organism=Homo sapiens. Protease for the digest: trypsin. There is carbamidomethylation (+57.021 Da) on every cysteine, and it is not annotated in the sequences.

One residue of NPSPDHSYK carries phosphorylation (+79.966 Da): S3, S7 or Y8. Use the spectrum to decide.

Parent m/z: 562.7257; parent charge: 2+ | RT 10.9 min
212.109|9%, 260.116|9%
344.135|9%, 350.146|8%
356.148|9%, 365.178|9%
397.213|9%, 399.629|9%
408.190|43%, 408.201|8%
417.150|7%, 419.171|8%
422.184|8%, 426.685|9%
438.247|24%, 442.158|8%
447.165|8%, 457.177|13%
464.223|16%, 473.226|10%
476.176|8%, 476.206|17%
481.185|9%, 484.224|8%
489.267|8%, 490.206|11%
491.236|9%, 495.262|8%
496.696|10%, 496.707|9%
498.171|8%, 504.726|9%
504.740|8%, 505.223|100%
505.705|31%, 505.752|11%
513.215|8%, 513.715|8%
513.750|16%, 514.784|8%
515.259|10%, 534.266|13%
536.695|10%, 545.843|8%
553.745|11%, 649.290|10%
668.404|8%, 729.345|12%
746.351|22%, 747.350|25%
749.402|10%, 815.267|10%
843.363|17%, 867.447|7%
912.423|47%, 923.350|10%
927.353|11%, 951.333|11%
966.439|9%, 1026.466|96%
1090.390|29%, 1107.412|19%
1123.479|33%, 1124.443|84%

When tested against y_4 at 534.266, y_5 at 649.290 and y_6 at 746.351, the placement at S3 holds and the placement at S7 does not. Looking at y_4 at 534.266, y_5 at 649.290 and y_6 at 746.351, the match is with S3, not with Y8. Site: S3. Peptide: NPS(+79.97)PDHSYK.

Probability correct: 0.99
Peak labels: 350.146 PDH internal | 397.213 y_3 | 399.629 b_7-NH3 2+ | 408.190 y_7-H3PO4 2+ | 457.177 y_7 2+ | 496.696 y_8-H2O 2+ | 505.705 y_8 2+ | 534.266 y_4 | 649.290 y_5 | 746.351 y_6 | 815.267 b_7 | 912.423 y_8-H3PO4 | 1124.443 precursor